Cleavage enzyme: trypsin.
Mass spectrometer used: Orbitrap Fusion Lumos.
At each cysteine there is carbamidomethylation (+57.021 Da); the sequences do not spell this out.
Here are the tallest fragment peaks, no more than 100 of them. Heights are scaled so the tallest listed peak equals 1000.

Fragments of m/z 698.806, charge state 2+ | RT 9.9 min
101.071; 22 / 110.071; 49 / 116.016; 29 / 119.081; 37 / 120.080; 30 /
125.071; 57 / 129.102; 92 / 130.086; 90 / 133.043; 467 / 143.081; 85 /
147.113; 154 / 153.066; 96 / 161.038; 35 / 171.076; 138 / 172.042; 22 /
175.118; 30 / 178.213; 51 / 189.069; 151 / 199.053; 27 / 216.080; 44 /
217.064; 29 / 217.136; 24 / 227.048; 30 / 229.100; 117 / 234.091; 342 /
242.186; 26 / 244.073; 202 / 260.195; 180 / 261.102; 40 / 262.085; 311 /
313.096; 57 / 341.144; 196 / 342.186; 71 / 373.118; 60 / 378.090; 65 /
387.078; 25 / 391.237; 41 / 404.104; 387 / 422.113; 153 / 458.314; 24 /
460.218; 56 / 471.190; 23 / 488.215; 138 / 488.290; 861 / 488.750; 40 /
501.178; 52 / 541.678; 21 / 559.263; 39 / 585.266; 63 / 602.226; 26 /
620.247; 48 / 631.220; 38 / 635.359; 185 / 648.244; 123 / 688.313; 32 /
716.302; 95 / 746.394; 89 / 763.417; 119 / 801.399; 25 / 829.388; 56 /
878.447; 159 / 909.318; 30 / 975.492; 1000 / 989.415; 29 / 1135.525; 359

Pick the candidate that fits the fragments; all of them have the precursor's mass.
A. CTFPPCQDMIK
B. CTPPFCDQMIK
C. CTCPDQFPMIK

Which one? C, CTCPDQFPMIK.

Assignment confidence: confident
Ions assigned: 147.11 y1, 260.20 y2, 391.24 y3, 488.29 y4, 635.36 y5, 763.42 y6, 878.45 y7, 975.49 y8, 1135.53 y9, 262.09 b2, 422.11 b3, 909.32 b7, 129.10 y1-H2O, 130.09 y1-NH3, 242.19 y2-H2O, 746.39 y6-NH3, 559.26 y9-H2O++, 244.07 b2-H2O, 404.10 b3-H2O, 133.04 a1, 234.09 a2, 229.10 internal-PM, 341.14 internal-PDQ, 342.19 internal-PMI, 373.12 internal-CPD, 488.22 internal-PDQF, 501.18 internal-CPDQ, 585.27 internal-PDQFP, 716.30 internal-PDQFPM, 101.07 imm. Q, 120.08 imm. F